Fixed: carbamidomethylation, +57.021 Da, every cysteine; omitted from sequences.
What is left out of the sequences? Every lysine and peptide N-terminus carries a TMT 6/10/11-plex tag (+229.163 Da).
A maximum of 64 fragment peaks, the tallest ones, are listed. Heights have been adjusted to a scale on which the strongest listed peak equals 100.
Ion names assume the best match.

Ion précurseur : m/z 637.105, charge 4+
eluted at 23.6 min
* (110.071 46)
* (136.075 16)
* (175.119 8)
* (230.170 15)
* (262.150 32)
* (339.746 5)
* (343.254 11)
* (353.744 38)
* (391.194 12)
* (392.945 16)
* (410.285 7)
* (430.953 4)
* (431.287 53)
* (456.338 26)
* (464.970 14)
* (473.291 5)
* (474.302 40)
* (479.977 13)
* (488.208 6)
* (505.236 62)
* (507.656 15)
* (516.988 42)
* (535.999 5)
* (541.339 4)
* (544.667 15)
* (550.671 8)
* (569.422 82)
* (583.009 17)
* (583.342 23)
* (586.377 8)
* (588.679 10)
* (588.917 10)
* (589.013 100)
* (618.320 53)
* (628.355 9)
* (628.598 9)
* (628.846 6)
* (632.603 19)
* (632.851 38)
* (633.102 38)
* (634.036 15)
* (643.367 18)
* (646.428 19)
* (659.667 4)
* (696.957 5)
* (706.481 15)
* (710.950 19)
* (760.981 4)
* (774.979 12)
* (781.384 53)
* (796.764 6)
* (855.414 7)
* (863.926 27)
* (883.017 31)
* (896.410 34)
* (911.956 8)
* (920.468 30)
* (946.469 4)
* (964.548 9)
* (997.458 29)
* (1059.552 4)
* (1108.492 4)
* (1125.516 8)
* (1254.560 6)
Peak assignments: [(175.119, "y1 +R"), (262.150, "y2 +S"), (391.194, "y3 +E"), (505.236, "y4 +N"), (618.320, "y5 +L"), (781.384, "y6 +Y"), (896.410, "y7 +D"), (997.458, "y8 +T"), (1125.516, "y9 +Q"), (1254.560, "y10 +E"), (863.926, "y12^2 +KD"), (920.468, "y13^2 +L"), (659.667, "y14^3 +H"), (343.254, "b1 +I"), (456.338, "b2 +I"), (569.422, "b3 +L"), (706.481, "b4 +H"), (353.744, "b4^2"), (410.285, "b5^2 +L"), (588.917, "b6^2 +K"), (392.945, "b6^3"), (646.428, "b7^2 +D"), (431.287, "b7^3"), (710.950, "b8^2 +E"), (474.302, "b8^3"), (774.979, "b9^2 +Q"), (516.988, "b9^3"), (550.671, "b10^3 +T"), (883.017, "b11^2 +D"), (589.013, "b11^3"), (964.548, "b12^2 +Y"), (643.367, "b12^3"), (488.208, "y4-NH3"), (1108.492, "y9-NH3"), (855.414, "y12-NH3^2"), (911.956, "y13-NH3^2"), (632.603, "p-H2O^4"), (632.851, "p-NH3^4"), (473.291, "KD internal"), (586.377, "LKD internal"), (110.071, "Imm-H"), (136.075, "Imm-Y"), (230.170, "cleaved tag"), (633.102, "p-NH3^4 13C")]
Call: IILHLKDEQTDYLNESR
Posterior probability: 99%
PTMs: only the fixed ones
Elemental formula: C107[13C]8H187N27[15N]2O35
Theoretical neutral mass: 2544.3953 Da
Bond coverage: 16 of 16
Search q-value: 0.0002
Organism: Chaetomium thermophilum
Neutral mass: 2544.391 Da
Order not shown by the fragments: none

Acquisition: This sample is of Thermochaetoides thermophila origin. Sample conditions: strain: CGMCC 3.17990; material: mycelium; medium: CCM medium; time: 3 days growth; temperature: 30, 50 and 55 °C mixed in one TMT set; fraction: 3. Peptides were produced with trypsin as the protease. How were the spectra acquired? On Q Exactive Plus, using HCD.